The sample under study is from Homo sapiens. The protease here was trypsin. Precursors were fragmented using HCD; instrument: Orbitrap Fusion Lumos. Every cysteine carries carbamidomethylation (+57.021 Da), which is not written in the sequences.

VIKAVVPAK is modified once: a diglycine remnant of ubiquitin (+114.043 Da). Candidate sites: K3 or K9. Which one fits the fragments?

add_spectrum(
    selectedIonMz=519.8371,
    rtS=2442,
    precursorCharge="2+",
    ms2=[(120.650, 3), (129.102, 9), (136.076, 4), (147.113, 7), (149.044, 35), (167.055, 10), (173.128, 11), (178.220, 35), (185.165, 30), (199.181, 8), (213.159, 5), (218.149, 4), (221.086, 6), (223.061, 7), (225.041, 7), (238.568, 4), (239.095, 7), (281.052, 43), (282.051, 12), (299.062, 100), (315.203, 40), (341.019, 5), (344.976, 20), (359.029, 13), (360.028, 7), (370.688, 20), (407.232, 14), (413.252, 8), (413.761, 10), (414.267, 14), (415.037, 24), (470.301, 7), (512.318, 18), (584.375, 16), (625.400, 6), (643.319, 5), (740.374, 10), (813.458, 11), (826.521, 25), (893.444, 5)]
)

The observation of y3 at 315.203, y4 at 414.267 and y6 at 584.375 is consistent with K3 and inconsistent with K9. The peptide is VIK[+114.0429]AVVPAK; the site is K3.

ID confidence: confident, 99%
Peak assignments: 315.203: y3; 185.165: a2; 826.521: y7; 512.318: internal-K[+114.0429]AVV; 584.375: y6; 414.267: y4; 413.761: y7 2+; 129.102: y1-H2O; 413.252: internal-K[+114.0429]AV; 470.301: y8 2+; 147.113: y1; 625.400: b5; 213.159: b2; 218.149: y2